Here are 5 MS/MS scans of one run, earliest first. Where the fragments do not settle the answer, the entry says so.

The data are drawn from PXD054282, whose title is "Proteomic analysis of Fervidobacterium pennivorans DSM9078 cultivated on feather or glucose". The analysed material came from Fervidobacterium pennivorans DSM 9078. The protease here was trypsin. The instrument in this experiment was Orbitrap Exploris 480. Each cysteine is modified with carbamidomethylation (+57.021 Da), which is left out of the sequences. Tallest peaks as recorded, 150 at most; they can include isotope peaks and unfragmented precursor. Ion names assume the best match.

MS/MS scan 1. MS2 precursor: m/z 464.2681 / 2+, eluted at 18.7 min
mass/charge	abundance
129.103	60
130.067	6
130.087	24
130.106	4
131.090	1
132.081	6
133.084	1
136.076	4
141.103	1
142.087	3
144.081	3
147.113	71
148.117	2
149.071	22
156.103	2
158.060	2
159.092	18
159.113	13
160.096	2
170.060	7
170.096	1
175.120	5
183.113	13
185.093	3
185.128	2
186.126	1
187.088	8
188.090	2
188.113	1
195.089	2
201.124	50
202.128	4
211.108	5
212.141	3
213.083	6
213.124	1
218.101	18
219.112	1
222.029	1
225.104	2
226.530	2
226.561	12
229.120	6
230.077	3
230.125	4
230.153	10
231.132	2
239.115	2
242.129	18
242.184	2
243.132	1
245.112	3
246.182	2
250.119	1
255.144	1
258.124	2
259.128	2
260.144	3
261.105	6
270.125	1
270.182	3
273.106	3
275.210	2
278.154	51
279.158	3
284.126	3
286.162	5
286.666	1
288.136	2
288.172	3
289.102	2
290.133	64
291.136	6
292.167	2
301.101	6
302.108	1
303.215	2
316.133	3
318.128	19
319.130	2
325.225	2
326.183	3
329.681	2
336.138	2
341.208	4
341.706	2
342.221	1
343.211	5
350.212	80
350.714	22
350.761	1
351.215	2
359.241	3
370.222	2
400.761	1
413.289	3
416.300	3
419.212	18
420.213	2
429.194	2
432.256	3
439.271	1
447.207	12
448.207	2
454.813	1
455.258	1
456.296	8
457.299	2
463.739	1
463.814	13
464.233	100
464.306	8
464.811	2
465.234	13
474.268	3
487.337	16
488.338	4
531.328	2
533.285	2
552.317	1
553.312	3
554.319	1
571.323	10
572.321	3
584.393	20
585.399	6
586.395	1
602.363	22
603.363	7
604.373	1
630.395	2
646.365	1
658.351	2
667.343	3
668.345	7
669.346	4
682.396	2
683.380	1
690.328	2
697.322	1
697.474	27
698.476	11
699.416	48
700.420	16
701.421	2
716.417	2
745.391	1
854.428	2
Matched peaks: y1 +K (147.11); y2 +R (303.22); y3 +I (416.30); y4 +A (487.34); y5 +D (602.36); y6 +P (699.42); y6++ (350.21); b2 +EV (229.12); y1-H2O (129.10); y1-NH3 (130.09); y6-NH3 (682.40); y6-H2O++ (341.21); b2-H2O (211.11); a2 (201.12); p-H2O++ (455.26); int PDA (284.13); int PDAIR (553.31); y1-H2O isotope (130.11); y1-NH3 isotope (131.09); y1 isotope (148.12); a2 isotope (202.13); y6-H2O++ isotope (341.71); y6++ isotope (350.71); y6++ 2nd isotope (351.22); y4 isotope (488.34); int PDAIR isotope (554.32); y5 isotope (603.36); y6 isotope (700.42); y6 2nd isotope (701.42)
Suggested sequence: EVPDAIRK - more likely than not

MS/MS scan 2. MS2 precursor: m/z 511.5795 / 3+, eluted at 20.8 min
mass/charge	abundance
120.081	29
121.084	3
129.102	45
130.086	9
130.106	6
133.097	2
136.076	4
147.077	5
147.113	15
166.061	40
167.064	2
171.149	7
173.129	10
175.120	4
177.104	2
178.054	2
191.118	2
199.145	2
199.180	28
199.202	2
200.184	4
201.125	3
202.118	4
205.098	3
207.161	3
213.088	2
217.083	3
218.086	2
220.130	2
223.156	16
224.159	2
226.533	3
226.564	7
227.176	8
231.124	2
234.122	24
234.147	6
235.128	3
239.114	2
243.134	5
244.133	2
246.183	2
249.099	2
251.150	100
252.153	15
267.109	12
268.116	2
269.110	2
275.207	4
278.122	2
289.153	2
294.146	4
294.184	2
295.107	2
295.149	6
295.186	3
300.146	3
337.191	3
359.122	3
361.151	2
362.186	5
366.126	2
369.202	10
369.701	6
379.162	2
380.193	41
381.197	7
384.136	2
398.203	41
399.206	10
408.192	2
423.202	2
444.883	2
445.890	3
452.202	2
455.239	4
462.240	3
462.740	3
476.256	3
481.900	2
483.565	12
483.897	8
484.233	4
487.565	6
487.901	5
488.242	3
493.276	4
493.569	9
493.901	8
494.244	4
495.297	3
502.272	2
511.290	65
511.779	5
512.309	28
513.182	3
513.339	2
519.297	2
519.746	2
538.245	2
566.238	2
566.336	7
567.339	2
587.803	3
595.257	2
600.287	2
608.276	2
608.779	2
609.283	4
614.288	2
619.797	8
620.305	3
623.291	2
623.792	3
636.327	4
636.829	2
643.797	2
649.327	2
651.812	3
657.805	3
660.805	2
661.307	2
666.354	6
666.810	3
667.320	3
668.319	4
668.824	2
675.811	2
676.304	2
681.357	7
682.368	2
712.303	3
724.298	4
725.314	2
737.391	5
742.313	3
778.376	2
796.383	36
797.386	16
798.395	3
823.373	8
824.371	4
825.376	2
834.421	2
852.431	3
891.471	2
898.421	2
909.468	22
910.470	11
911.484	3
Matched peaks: no ion series assigned
Suggested sequence: no confident match

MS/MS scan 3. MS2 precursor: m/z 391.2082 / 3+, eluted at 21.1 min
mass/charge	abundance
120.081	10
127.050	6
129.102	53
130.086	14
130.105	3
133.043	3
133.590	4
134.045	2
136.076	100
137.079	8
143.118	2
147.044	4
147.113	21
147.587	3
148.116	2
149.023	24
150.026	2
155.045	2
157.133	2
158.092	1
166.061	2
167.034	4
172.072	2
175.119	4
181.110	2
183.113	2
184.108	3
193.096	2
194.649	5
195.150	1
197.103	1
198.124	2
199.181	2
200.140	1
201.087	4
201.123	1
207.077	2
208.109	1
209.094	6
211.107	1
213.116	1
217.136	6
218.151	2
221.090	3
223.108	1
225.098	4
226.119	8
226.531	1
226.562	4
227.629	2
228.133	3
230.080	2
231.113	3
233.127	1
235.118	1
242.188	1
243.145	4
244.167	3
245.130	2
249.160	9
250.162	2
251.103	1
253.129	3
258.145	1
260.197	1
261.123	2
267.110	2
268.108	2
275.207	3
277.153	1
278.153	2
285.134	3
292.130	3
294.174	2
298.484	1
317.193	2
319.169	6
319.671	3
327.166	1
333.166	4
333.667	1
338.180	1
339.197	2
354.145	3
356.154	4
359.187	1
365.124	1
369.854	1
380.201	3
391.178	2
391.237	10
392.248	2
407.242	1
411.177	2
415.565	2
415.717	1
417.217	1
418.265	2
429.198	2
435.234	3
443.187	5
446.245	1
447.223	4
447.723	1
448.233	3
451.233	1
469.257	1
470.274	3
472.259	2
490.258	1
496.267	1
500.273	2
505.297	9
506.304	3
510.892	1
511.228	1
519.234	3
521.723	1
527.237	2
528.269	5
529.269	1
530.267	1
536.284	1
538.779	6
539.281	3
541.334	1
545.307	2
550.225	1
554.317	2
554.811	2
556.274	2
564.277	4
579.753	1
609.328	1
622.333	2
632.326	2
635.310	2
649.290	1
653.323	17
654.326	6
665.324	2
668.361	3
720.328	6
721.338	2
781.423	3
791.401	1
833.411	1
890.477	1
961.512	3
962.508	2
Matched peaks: no ion series assigned
Suggested sequence: no peptide assigned

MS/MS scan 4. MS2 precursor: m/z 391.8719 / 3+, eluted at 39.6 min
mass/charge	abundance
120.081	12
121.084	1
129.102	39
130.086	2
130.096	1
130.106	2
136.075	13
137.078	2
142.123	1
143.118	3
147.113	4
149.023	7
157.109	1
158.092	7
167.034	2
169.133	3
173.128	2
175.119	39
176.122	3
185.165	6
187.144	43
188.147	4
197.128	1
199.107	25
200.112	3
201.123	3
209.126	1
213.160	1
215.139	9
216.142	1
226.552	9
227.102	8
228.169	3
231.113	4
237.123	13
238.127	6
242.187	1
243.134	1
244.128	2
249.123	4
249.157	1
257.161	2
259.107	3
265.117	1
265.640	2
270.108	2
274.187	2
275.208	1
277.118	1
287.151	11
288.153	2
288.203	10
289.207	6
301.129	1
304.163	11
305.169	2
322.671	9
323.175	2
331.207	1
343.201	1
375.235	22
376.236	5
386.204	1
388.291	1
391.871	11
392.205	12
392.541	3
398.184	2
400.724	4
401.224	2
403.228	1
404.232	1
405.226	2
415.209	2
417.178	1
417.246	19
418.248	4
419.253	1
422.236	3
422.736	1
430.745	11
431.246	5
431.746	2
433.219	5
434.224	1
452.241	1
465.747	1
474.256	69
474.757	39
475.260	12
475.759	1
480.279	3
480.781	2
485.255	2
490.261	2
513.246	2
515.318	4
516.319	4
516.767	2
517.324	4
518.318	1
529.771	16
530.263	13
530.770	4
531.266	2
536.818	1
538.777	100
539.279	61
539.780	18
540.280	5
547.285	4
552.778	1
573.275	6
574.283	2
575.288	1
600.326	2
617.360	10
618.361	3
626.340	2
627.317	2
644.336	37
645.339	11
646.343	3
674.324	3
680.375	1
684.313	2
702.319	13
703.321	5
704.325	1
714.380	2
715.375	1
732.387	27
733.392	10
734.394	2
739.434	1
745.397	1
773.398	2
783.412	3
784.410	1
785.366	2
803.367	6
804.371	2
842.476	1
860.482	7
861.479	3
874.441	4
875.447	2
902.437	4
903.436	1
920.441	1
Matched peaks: no ion series assigned
Suggested sequence: no confident match

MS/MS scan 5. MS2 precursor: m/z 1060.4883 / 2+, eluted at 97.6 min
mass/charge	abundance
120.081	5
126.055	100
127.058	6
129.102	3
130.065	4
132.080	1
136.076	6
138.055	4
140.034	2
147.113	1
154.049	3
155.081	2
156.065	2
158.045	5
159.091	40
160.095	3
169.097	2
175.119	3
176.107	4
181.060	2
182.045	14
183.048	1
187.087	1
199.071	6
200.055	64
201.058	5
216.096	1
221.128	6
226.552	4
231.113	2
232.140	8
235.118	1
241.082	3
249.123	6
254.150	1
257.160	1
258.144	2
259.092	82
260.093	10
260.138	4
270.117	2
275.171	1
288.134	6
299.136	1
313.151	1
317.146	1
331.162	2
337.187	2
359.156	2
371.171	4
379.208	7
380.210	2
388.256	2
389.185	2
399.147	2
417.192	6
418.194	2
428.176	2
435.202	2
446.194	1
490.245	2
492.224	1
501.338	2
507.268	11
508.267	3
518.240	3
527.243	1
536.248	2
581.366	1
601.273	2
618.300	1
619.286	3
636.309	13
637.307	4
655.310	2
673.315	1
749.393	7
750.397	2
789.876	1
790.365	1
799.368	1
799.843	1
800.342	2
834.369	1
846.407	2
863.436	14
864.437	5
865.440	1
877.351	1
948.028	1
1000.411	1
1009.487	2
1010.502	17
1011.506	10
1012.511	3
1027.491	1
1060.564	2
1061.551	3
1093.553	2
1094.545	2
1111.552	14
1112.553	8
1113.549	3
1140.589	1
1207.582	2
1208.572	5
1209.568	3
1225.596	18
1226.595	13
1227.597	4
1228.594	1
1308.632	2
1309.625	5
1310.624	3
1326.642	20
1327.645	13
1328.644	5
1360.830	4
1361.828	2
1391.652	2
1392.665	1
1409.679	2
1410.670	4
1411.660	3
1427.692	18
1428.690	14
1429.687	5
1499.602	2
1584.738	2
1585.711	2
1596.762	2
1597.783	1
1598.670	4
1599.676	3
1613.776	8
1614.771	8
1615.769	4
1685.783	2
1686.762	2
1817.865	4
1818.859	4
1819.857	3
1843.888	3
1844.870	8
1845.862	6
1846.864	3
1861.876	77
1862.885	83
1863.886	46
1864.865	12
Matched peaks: no ion series assigned
Suggested sequence: unknown